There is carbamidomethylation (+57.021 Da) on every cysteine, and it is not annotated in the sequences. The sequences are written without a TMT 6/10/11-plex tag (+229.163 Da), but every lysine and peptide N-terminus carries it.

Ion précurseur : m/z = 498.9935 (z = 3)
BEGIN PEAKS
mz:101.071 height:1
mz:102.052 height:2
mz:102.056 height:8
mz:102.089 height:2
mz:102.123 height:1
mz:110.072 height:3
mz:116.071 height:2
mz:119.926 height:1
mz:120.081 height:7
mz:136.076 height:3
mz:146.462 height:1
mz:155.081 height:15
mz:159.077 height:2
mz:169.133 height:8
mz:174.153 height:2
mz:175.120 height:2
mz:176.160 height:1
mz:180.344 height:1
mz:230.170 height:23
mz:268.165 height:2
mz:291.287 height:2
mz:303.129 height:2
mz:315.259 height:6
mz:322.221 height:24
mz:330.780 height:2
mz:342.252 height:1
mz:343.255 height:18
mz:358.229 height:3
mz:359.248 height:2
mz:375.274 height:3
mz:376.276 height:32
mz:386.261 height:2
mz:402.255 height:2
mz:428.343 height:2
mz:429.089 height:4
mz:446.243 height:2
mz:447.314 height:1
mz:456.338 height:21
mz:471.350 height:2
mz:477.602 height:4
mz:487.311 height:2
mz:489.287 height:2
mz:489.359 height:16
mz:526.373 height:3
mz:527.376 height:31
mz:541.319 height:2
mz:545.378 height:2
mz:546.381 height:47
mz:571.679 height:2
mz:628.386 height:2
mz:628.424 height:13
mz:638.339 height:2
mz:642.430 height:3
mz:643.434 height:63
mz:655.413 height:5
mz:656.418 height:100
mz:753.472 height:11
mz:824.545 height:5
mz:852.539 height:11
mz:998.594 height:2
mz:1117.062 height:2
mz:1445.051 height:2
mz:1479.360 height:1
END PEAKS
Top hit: LLAEPVPGIK 99%
Mods: only the fixed ones | Formula: C65[13C]8H125N13[15N]2O17 | Mass error: -0.0 ppm | Intensity explained: 83% | Backbone bonds with an ion: 9 of 9 | Measured neutral mass: 1493.959 Da
Annotated peaks: 102.056 (imm E), 155.081 (internal PG), 230.170 (whole tag), 268.165 (internal PGI), 315.259 (a1), 322.221 (y4(2+)), 343.255 (b1), 359.248 (y1-NH3), 376.276 (y1), 428.343 (a2), 456.338 (b2), 471.350 (y2-H2O), 489.359 (y2), 527.376 (b3), 546.381 (y3), 628.424 (a4), 643.434 (y4), 656.418 (b4), 753.472 (b5), 824.545 (a6), 852.539 (b6)

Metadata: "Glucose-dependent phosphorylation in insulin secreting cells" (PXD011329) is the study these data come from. Sample from Rattus norvegicus. Recorded for this sample: strain: INS-1E; material: cell lysate; medium: Krebs-Ringer bicarbonate HEPES buffer; multiplexed conditions: high glucose 16.7 mM and low glucose 2.5 mM at 5, 30 and 60 min. The peptides come from proteins digested with trypsin. Instrument | LTQ Orbitrap Elite.